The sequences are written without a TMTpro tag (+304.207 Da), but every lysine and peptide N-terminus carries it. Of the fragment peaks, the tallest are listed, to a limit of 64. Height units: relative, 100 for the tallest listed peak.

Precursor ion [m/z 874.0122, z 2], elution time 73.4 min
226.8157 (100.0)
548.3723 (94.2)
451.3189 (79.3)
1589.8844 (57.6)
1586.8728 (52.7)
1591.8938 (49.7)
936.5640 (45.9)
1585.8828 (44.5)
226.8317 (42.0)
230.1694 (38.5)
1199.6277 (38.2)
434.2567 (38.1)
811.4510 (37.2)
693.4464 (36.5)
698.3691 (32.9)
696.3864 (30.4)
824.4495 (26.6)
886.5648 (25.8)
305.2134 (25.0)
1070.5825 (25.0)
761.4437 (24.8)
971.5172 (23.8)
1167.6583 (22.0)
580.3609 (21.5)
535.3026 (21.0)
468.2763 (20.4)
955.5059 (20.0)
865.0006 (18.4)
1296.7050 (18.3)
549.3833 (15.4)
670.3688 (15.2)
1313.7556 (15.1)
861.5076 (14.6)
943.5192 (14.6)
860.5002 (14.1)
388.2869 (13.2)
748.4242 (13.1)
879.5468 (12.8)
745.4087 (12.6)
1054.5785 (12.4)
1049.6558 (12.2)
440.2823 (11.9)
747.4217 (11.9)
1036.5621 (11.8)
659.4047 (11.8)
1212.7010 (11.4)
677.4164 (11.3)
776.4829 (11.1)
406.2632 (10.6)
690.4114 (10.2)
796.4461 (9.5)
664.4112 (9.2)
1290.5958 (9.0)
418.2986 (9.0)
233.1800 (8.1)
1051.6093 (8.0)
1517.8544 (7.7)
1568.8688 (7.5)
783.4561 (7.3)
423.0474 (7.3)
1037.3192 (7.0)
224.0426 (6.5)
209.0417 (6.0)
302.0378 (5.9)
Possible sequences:
- ETYIGSVLEK, 99%
PTMs: only the fixed ones
Error: +2.2 ppm
Matched intensity: 36%
Backbone bonds with an ion: 9 of 9
From protein: ABC-type Fe3+-siderophores transport systems (fecB, Q6MKK3)
Fragment matches:
cleaved tag: 305.2134
a1: 406.2632
b1: 434.2567
y5^2: 440.2823
y1: 451.3189
b2: 535.3026
y2: 580.3609
a3: 670.3688
y3: 693.4464
b3: 698.3691
a4: 783.4561
b4: 811.4510
precursor-H2O^2: 865.0006
y5: 879.5468
y6: 936.5640
b6: 955.5059
b7-H2O: 1036.5621
y7: 1049.6558
b7: 1054.5785
b8: 1167.6583
y8: 1212.7010
b9: 1296.7050
y9: 1313.7556

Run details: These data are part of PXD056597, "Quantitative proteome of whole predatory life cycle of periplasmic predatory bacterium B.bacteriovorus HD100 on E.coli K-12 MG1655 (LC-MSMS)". Origin (species): Bdellovibrio bacteriovorus HD100. Conditions of this sample: strain: HD100 and K-12 MG1655; material: cell pellet; genotype: wild type; medium: Ca/HEPES buffer. The protein sample was treated with trypsin for digestion. Data acquired on Orbitrap Fusion Lumos.